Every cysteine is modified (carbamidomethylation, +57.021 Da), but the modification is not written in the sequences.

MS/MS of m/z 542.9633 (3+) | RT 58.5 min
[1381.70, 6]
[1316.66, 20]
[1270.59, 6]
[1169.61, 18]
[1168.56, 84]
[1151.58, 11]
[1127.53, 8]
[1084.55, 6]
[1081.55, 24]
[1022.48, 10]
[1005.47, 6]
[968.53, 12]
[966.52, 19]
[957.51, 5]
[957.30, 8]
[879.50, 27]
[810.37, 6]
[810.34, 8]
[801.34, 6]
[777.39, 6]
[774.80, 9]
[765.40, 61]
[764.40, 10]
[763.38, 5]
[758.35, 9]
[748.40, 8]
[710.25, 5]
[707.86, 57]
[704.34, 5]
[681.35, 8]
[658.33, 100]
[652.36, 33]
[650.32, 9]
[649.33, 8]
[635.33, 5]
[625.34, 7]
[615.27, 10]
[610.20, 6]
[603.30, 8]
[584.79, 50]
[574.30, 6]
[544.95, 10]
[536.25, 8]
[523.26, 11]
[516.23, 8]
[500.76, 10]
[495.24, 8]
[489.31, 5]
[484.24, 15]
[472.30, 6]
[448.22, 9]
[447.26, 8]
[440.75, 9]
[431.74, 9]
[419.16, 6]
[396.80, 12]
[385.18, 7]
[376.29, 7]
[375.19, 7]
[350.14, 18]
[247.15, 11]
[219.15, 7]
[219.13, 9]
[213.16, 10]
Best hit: VIVFSDSLNYDKVK - 99%
Mods: none | Chemical formula: C75H119N17O23 | Mass error: +1.0 ppm | Cleavages seen: 10 of 13 | Observed mass: 1625.868 Da | Stretches of unproven order: L8-N9, D11-K12, V13-K14
Ions assigned: 213.16 -> b2 | 247.15 -> int VF | 350.14 -> int FSD | 375.19 -> y6-NH3^2 | 431.74 -> y7-NH3^2 | 447.26 -> int IVFS | 489.31 -> y4 | 584.79 -> y10^2 | 649.33 -> y11-H2O^2 | 652.36 -> y5 | 658.33 -> y11^2 | 707.86 -> y12^2 | 748.40 -> b7 | 764.40 -> y13^2 | 879.50 -> y7 | 957.51 -> b9-H2O | 966.52 -> y8 | 1081.55 -> y9 | 1381.70 -> b12

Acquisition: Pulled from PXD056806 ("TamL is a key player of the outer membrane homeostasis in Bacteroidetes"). Organism: Flavobacterium johnsoniae. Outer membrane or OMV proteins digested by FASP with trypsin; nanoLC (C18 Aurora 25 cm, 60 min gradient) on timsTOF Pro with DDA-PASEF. The sample: medium: CYE medium. The proteins were cleaved with trypsin. The experiment used timsTOF Pro as its mass spectrometer.